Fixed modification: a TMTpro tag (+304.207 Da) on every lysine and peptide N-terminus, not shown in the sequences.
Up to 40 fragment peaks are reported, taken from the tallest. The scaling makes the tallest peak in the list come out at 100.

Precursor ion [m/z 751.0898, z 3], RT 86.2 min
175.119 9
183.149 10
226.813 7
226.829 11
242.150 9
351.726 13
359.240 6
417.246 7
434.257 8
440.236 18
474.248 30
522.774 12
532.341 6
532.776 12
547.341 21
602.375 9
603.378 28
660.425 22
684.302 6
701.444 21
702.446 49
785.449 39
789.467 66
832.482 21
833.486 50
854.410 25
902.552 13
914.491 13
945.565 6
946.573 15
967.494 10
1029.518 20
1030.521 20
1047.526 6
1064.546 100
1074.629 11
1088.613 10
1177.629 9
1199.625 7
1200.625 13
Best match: LNAVMIQIPIGLEDQHR (confident, 99%)
Precursor error: -0.2 ppm
Matched intensity: 48%
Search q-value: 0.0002
Protein match: Elongation factor G 2 (fusA2, Q6MP77)
Location: 160-176
Precursor neutral mass: 2250.248 Da
Order taken from the database: L1-N2, G11-L12, E13-D14, Q15-H16
Interpreted peaks:
175.119	y1
242.150	internal IQ
440.236	y3
532.341	b2
532.776	y9²⁺
603.378	b3
684.302	y5
702.446	b4
833.486	b5
854.410	y7
946.573	b6
967.494	y8
1047.526	y9-NH3
1064.546	y9
1074.629	b7
1177.629	y10

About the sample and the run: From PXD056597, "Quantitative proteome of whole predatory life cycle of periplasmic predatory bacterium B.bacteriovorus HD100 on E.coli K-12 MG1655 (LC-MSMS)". The sample material stems from Bdellovibrio bacteriovorus HD100. Conditions of this sample: strain: HD100 and K-12 MG1655; material: cell pellet; genotype: wild type; medium: Ca/HEPES buffer. Digest: trypsin. MS/MS acquired on Orbitrap Fusion Lumos.